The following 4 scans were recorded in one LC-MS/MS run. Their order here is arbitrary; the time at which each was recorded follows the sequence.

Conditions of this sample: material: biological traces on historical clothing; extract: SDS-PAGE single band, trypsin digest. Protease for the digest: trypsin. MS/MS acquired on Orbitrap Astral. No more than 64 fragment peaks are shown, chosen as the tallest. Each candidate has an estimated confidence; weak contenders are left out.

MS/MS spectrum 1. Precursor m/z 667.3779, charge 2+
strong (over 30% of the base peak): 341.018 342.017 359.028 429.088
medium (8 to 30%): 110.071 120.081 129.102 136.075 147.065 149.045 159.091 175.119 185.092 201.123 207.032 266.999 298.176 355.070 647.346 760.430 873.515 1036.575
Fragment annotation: 175.12 = y1, 647.35 = y6, 760.43 = y7, 873.52 = y8, 1036.58 = y9, 185.09 = b2, 298.18 = b3, 136.08 = imm Y
Candidate peptides:
- SPIYILAATQTR [very strong]
Retention time: 26.6 min

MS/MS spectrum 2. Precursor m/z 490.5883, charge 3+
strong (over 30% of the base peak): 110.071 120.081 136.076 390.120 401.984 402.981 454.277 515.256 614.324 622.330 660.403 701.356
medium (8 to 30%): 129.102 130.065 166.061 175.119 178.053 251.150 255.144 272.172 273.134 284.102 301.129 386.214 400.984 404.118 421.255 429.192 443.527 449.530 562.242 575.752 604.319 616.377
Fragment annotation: 175.12 = y1, 272.17 = y2, 386.21 = y3, 515.26 = y4, 614.32 = y5, 701.36 = y6, 251.15 = b2, 421.26 = b4, 622.33 = b6, 255.14 = y2-NH3, 604.32 = b6-H2O, 110.07 = imm H, 120.08 = imm F
Candidate peptides:
- HLAVSNFSVENPR [very strong]
Retention time: 20.6 min

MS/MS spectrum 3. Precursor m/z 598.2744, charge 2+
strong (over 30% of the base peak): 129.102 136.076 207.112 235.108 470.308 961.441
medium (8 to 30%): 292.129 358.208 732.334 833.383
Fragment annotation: 358.21 = y3, 732.33 = y6, 833.38 = y7, 961.44 = y9, 235.11 = b2, 292.13 = b3, 129.10 = y1-H2O, 207.11 = a2
Candidate peptides:
- SFGATDC(cam)VNPK [very strong]
Retention time: 15.6 min

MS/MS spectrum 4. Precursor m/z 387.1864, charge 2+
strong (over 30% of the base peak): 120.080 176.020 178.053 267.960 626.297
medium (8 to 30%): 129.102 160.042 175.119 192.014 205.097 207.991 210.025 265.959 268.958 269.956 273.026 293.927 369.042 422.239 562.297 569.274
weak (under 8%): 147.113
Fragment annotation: 147.11 = y1, 422.24 = y4, 569.27 = y5, 626.30 = y6, 205.10 = b2, 129.10 = y1-H2O, 562.30 = y6-CH4SO, 120.08 = imm F
Candidate peptides:
- FGM(ox)FGAK [very strong]
Retention time: 16.9 min